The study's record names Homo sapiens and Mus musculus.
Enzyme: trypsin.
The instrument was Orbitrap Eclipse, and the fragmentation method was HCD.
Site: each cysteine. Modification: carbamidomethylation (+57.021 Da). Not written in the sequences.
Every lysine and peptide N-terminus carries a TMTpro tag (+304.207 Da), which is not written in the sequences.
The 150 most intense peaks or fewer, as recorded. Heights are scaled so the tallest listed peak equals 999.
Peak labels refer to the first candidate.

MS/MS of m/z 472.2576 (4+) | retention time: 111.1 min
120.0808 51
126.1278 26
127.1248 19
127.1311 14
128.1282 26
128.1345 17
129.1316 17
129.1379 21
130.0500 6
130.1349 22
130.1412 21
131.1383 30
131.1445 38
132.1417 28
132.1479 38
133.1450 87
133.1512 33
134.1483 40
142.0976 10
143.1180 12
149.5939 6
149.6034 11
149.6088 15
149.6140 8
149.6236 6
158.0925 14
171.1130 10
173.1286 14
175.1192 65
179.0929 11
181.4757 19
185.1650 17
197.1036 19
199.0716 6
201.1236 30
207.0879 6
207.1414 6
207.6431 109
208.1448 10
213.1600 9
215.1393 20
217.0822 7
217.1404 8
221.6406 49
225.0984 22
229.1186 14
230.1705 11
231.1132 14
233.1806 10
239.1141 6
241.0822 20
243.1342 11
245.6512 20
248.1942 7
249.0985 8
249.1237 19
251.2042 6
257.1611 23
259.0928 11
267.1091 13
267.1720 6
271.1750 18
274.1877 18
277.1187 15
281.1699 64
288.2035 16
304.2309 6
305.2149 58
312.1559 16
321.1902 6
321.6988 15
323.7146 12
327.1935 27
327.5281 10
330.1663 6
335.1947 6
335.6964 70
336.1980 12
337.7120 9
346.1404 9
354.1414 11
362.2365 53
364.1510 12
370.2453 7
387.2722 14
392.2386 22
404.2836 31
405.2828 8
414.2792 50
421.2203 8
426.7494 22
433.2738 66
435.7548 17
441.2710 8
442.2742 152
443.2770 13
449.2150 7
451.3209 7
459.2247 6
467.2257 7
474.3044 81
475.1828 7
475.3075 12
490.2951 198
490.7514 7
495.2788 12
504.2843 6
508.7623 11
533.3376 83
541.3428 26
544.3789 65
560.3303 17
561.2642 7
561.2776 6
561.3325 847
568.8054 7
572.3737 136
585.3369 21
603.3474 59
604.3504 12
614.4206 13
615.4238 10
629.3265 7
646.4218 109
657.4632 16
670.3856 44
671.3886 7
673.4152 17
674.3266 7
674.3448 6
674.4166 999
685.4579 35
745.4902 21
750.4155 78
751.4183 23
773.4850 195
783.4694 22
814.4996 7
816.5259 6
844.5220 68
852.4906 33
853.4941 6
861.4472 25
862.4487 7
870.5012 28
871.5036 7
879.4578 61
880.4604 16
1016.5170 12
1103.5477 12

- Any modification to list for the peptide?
  No, none to report.

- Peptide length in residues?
  13 residues in total.

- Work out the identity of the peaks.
  175.12 = y1+ +R, 274.19 = y2+ +V, 387.27 = y3+ +L, 474.30 = y4+ +S, 603.35 = y5+ +E, 750.42 = y6+ +F, 879.46 = y7+ +E, 1016.52 = y8+ +H, 508.76 = y8++, 1103.55 = y9+ +S, 442.27 = b1+ +H, 221.64 = b1++, 541.34 = b2+ +V, 271.18 = b2++, 670.39 = b3+ +E, 335.70 = b3++, 783.47 = b4+ +L, 392.24 = b4++, 870.50 = b5+ +S, 435.75 = b5++, 504.28 = b6++ +H, 568.81 = b7++ +E, 158.09 = y1-NH3+, 257.16 = y2-NH3+, 370.25 = y3-NH3+, 585.34 = y5-H2O+, 861.45 = y7-H2O+, 852.49 = b5-H2O+, 426.75 = b5-H2O++, 495.28 = b6-H2O++, 414.28 = a1+, 312.16 = int ELS-H2O, 330.17 = int ELS, 346.14 = int FES-H2O, 354.14 = int SHE, 364.15 = int FES, 467.23 = int ELSH, 120.08 = F immonium, 305.21 = whole tag, 126.13 = tag reporter, 127.12 = tag reporter, 127.13 = tag reporter, 128.13 = tag reporter, 128.13 = tag reporter, 129.13 = tag reporter, 129.14 = tag reporter, 130.13 = tag reporter, 130.14 = tag reporter, 131.14 = tag reporter, 131.14 = tag reporter, 132.14 = tag reporter, 132.15 = tag reporter, 133.15 = tag reporter, 133.15 = tag reporter, 134.15 = tag reporter, 336.20 = b3++ isotope, 443.28 = b1+ isotope, 475.31 = y4+ isotope, 604.35 = y5+ isotope, 671.39 = b3+ isotope, 751.42 = y6+ isotope, 853.49 = b5-H2O+ isotope, 862.45 = y7-H2O+ isotope, 871.50 = b5+ isotope, 880.46 = y7+ isotope

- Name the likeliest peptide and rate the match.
  HVELSHEFESLVR
Confidence in the match: 99%